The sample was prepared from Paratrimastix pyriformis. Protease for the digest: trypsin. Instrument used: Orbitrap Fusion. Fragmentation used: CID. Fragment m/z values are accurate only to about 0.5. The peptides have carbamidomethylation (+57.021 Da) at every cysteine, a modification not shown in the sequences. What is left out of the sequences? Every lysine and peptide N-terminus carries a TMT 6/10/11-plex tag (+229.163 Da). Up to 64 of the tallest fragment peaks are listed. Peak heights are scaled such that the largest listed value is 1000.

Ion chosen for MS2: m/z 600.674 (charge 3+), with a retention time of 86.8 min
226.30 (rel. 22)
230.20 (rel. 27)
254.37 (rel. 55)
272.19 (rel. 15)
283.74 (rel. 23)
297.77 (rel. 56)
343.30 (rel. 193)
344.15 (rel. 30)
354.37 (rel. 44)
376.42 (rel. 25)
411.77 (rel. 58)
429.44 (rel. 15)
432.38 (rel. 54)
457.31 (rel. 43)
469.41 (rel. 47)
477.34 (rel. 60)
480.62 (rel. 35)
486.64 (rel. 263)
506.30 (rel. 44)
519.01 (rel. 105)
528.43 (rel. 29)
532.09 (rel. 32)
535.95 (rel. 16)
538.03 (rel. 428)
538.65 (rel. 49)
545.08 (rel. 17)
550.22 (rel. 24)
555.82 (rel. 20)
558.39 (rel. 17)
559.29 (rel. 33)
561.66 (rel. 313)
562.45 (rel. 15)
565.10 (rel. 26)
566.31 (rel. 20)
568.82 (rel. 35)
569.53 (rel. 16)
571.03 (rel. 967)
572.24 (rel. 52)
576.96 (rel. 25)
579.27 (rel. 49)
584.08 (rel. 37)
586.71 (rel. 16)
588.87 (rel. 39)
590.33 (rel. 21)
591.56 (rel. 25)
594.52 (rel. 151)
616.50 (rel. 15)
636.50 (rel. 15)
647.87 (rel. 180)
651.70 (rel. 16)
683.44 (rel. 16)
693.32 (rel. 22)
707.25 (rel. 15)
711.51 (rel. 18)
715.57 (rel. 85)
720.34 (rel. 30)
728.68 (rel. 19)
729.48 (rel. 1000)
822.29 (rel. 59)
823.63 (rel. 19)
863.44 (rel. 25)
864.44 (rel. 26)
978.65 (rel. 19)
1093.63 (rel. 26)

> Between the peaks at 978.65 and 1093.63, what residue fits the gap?
The residue mass of aspartate (D) is 115.03, which matches the gap of 114.98.

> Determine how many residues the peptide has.
12 residues long.

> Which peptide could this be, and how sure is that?
NLHLDDKYPGVA (confidence 99%)

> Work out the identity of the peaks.
343.30: y4 | 506.30: y5 | 863.44: y6 | 978.65: y7 | 1093.63: y8 | 457.31: b2 | 594.52: b3 | 297.77: b3²⁺ | 354.37: b4²⁺ | 469.41: b6²⁺ | 647.87: b7²⁺ | 519.01: b9³⁺ | 538.03: b10³⁺ | 571.03: b11³⁺ | 486.64: y11³⁺ or b8³⁺